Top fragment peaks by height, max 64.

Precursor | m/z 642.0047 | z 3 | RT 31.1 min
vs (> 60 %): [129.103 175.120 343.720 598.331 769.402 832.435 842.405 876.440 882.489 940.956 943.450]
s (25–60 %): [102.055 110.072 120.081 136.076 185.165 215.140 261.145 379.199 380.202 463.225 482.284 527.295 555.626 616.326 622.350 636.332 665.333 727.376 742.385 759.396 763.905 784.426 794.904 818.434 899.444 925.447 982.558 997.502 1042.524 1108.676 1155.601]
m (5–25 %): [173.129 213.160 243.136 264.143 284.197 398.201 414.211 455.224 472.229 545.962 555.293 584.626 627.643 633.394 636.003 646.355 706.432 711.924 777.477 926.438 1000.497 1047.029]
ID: ARADIAEDTVLKWGHLE 0.99
Modified residues: none
Chemical formula: C85H134N24O27
Precursor error: +3.8 ppm
Bonds covered: 11 of 16
Species: Nitratidesulfovibrio vulgaris
Order not shown by the fragments: A1-D4, K12-W13, L16-E17
Fragment ions: imm(E) (102.055) | imm(H) (110.072) | internal VL-CO (185.165) | internal VL (213.160) | y2-H2O (243.136) | y2 (261.145) | y3 (398.201) | b4 (414.211) | y4 (455.224) | b9-H2O++ (463.225) | b9++ (472.229) | b5 (527.295) | b6 (598.331) | precursor-H2O+++ (636.003) | precursor-NH3+++ (636.332) | b7 (727.376) | b14++ (763.905) | y6 (769.402) | b15++ (832.435) | b8 (842.405) | y7 (882.489) | b9-H2O (925.447) | b9 (943.450) | b10 (1042.524) | b11 (1155.601)

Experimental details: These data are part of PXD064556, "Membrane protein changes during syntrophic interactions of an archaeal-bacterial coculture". Species listed for the study: Nitratidesulfovibrio vulgaris str. Hildenborough and Methanococcus maripaludis S2. Conditions of this sample: material: whole cells; medium: CCMA medium, anaerobic, 37 °C; time: stationary phase. Proteins were digested with trypsin. Fragmentation: HCD; instrument: Orbitrap Exploris 480.